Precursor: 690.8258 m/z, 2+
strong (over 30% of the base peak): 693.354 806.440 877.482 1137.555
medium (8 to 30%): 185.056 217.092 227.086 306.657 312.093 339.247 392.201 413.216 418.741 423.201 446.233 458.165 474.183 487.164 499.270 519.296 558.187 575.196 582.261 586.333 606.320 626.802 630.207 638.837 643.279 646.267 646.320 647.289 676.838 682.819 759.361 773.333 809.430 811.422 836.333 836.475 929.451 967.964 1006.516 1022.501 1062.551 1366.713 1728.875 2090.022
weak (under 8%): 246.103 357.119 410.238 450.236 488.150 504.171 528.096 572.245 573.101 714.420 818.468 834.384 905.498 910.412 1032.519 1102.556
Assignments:
ion	m/z
y4	519.296
y5 +S	606.320
y6 +S	693.354
y7 +I	806.440
y8 +A	877.482
y9 +E	1006.516
y10 +M	1137.555
b4	504.171
b3-H2O	357.119
b5-NH3	558.187
Match: ENMEAISSWVSK
Certainty: confident, 99%
Formula: C59H93N15O21S | Theoretical neutral mass: 1379.6391 Da | Mass error: -1.5 ppm | Protein match: Predicted gene 7073 (Gm7073, E9QAS1) | Position in protein: 31-42

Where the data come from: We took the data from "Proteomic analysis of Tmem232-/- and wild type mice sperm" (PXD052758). Sample from Mus musculus. Experimental condition: material: sperm from caudal epididymis; time: 8 weeks old; multiplexed genotypes: Tmem232 knockout and wild type. The peptides come from proteins digested with trypsin. MS instrument: timsTOF Pro. Processing: isotope clusters collapsed and converted to charge 1; other peaks left as measured.